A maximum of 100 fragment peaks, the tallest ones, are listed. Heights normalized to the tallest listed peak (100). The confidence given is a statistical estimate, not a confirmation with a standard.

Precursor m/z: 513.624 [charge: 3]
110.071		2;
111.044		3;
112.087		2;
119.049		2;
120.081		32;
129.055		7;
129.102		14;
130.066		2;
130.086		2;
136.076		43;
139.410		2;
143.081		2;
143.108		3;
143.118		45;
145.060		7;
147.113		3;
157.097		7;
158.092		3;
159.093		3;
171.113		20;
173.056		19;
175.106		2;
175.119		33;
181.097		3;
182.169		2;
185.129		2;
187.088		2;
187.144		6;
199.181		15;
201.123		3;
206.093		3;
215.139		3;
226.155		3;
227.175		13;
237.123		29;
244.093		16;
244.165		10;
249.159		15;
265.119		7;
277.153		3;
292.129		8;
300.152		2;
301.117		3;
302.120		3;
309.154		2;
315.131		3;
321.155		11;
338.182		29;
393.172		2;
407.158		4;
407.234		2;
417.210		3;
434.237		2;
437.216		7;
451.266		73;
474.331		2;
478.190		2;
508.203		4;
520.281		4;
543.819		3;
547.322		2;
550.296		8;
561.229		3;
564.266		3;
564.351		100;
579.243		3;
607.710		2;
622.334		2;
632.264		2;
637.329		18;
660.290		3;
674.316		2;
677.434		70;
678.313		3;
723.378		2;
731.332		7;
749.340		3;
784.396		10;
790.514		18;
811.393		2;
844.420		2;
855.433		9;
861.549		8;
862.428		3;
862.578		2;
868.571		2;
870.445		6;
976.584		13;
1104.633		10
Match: AVTYQDALLLLYR - 0.99
PTMs: none
Monoisotopic mass: 1537.8504 Da
Intensity explained: 73%
Bond coverage: 10 of 12
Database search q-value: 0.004
Specificity: one end was not made by the enzyme
Marked peaks: {"imm. R-NH3": 112.087, "imm. Y": 136.076, "a2": 143.118, "y1-NH3": 158.092, "b2": 171.113, "y1": 175.119, "int(AL)": 185.129, "int(LL-CO)": 199.181, "int(VT)": 201.123, "int(LL)": 227.175, "int(TY-CO)": 237.123, "int(QD)": 244.093, "a3": 244.165, "int(LY-CO)": 249.159, "int(TY)": 265.119, "int(LY)": 277.153, "int(YQ)": 292.129, "int(QDA)": 315.131, "y2-NH3": 321.155, "y2": 338.182, "int(YQD)": 407.158, "b4-H2O": 417.210, "y3-NH3": 434.237, "y3": 451.266, "int(YQDA)": 478.190, "int(TYQD)": 508.203, "y9-H2O++": 543.819, "y4-NH3": 547.322, "y4": 564.351, "b6-H2O": 660.290, "y5": 677.434, "b6": 678.313, "b7-H2O": 731.332, "b7": 749.340, "y6": 790.514, "b8-H2O": 844.420, "y7": 861.549, "b8": 862.428, "y8": 976.584, "y9": 1104.633}

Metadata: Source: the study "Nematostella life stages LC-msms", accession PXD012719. Organism(s): Nematostella vectensis. The digesting enzyme was trypsin. Source instrument: Q Exactive. Peaks come from MaxQuant's processed lists, in which most multiply charged fragments are given as 1+.